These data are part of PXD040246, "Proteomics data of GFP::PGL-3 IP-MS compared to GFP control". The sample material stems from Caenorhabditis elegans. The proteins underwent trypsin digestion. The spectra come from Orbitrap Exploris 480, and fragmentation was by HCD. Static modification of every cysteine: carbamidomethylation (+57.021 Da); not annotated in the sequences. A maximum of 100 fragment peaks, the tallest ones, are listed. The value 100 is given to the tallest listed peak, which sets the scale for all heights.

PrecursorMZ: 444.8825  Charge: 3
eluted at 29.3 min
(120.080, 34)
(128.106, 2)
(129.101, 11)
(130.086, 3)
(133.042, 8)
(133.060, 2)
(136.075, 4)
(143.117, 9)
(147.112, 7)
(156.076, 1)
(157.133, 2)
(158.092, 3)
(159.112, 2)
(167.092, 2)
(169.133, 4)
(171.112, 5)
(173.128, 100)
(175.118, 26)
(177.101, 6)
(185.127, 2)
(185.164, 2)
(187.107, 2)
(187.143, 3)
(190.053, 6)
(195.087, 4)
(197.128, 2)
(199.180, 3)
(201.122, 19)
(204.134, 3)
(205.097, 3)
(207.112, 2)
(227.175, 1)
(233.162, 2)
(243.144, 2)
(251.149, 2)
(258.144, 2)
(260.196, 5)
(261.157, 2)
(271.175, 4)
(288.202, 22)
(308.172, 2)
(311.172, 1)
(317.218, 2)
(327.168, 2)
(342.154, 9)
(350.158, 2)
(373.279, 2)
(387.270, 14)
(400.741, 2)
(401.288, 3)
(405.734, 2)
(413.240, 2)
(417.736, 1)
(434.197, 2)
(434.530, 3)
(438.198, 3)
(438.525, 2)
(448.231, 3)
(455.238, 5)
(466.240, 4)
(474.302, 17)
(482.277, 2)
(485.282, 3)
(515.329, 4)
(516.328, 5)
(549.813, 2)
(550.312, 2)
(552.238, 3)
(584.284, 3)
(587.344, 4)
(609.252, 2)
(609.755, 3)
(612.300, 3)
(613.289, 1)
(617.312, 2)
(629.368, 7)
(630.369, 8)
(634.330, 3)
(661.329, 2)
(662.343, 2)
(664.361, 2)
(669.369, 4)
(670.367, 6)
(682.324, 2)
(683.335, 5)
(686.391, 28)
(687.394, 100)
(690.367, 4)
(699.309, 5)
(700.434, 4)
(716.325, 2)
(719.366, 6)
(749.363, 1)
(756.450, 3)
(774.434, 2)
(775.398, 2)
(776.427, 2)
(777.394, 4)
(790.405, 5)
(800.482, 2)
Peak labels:
y1: 175.12
y2: 288.20
y3: 387.27
y4: 474.30
y5: 634.33
y6: 749.36
b2: 205.10
b3: 342.15
b4: 455.24
b5: 584.28
b6: 699.31
b6 2+: 350.16
y1-NH3: 158.09
y2-NH3: 271.18
y5-NH3: 617.31
a2: 177.10
GHI internal: 308.17
imm. F: 120.08
imm. C(cam): 133.04
Candidate sequences:
1. FGHIEDCSVLR (prob. 0.99)
Mods: only the fixed ones; Elemental formula: C57H89N17O18S; Error: -2.7 ppm; Intensity explained: 26%; Neutral mass: 1331.626 Da